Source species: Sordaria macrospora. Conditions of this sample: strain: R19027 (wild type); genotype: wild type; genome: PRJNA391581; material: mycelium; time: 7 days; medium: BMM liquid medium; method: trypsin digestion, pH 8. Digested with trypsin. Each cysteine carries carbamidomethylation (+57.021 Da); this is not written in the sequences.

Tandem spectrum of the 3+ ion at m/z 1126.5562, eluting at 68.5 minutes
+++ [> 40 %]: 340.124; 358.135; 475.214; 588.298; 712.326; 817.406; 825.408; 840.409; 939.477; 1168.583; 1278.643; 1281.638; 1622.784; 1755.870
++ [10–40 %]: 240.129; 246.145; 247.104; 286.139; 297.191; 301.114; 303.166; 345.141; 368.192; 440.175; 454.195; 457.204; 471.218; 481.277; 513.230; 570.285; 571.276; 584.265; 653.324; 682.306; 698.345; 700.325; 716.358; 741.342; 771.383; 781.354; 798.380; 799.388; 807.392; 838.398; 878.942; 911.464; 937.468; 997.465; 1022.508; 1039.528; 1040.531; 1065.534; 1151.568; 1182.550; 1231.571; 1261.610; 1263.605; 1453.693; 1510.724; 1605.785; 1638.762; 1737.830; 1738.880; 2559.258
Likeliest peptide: SAGEPAAQIGDGQVQNVPAKEGEEVVTQIGDGQV (0.90)
Calculated monoisotopic mass: 3376.6383 Da | Bonds covered: 14 of 33 | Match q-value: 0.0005 | Protein: DUF7907 domain-containing protein (SMACR_01984, A0A8S8ZJS3) | Location: 242-275 | Cleavage: one end was not made by the enzyme | Order not fixed by the main ion series: S1-E4, P5-A6, G10-D11, G12-Q13, V14-V17, P18-V26, G30-D31, Q33-V34
What each peak is:
588.30	y6
1622.78	b17
825.41	b9
1755.87	y17
475.21	y5
358.14	int. GDGQ
817.41	y8
712.33	b8
368.19	int. PAAQ
1182.55	b13
584.27	b7
286.14	y3-17
799.39	y8-18
345.14	b4
1263.61	b14-18
716.36	y7
481.28	int. PAAQI
571.28	y6-17
513.23	b6
698.35	y7-18
457.20	y5-18
297.19	int. PAK
303.17	y3
301.11	int. DGQ
997.47	b11
246.15	y2
807.39	b9-18
570.29	y6-18